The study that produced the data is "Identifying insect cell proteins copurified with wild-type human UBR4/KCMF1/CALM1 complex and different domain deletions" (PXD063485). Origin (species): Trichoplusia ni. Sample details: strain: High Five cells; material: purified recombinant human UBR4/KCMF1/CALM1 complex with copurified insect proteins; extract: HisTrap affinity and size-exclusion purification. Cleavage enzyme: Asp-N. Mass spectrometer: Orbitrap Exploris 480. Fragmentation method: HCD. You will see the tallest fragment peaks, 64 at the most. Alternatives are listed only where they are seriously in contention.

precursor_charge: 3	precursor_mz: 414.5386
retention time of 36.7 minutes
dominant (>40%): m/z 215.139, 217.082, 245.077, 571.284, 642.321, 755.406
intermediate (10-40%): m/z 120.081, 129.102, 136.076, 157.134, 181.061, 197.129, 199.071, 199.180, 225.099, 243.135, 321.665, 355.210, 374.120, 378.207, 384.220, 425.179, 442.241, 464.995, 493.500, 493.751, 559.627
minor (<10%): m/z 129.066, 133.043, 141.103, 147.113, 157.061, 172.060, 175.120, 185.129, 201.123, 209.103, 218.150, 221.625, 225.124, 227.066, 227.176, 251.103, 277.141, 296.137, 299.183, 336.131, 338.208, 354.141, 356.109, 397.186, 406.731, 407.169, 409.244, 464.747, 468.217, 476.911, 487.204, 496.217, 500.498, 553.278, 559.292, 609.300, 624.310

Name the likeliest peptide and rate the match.
DEEILAESHAK - 99%

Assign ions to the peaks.
y1-H2O at 129.102; y1 at 147.113; int LA-CO at 157.134; int LA at 185.129; int IL-CO at 199.180; y2-NH3 at 201.123; int HA at 209.103; int EI-CO at 215.139; a2 at 217.082; y2 at 218.150; y4++ at 221.625; int SH at 225.099; int EI-H2O at 225.124; b2-H2O at 227.066; int IL at 227.176; int EI at 243.135; b2 at 245.077; y5-H2O++ at 277.141; int SHA at 296.137; y6++ at 321.665; int ESH-H2O at 336.131; int ESH at 354.141; y3 at 355.210; b3-H2O at 356.109; b3 at 374.120; y7++ at 378.207; int AESH at 425.179; y4 at 442.241; b4 at 487.204; y5-H2O at 553.278; y5 at 571.284; y6-H2O at 624.310; y6 at 642.321; y7 at 755.406